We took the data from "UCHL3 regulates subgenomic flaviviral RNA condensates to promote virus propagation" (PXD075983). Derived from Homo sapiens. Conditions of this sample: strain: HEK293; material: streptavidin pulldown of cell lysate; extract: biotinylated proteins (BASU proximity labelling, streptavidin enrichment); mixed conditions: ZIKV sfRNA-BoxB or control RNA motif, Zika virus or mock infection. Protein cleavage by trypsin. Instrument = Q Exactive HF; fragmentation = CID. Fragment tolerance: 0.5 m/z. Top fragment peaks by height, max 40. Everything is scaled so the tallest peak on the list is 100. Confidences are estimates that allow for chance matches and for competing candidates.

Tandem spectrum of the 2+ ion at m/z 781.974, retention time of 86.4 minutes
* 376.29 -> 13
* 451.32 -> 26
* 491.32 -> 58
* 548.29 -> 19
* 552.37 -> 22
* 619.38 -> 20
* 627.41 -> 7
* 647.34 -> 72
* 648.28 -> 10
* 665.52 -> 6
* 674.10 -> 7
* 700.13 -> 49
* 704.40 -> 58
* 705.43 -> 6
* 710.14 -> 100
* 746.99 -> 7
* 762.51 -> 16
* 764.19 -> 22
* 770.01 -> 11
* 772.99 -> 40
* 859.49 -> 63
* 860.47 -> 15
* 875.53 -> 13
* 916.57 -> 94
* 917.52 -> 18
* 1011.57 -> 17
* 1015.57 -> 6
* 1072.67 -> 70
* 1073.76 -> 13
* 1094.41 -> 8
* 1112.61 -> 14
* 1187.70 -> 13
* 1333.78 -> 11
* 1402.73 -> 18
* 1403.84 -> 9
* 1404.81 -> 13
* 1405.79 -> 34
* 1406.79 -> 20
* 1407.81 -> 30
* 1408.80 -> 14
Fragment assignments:
b1: 376.29
y1: 451.32
b2: 491.32
b3: 548.29
y2: 552.37
a4: 619.38
b4: 647.34
b4 isotope: 648.28
y3: 665.52
b5: 704.40
b5 isotope: 705.43
y4: 762.51
precursor-H2O++: 772.99
y5: 859.49
y5 isotope: 860.47
y6: 916.57
y6 isotope: 917.52
b8: 1011.57
y7: 1015.57
y8: 1072.67
y8 isotope: 1073.76
b9: 1112.61
y9: 1187.70
Candidate: (tmtpro)-ADGVGPPLTK(tmtpro) - confident, 99%
Theoretical neutral mass: 1561.9325 Da
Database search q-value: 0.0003
Taxon: Homo sapiens
Precursor neutral mass: 1561.933 Da
Order taken from the database: none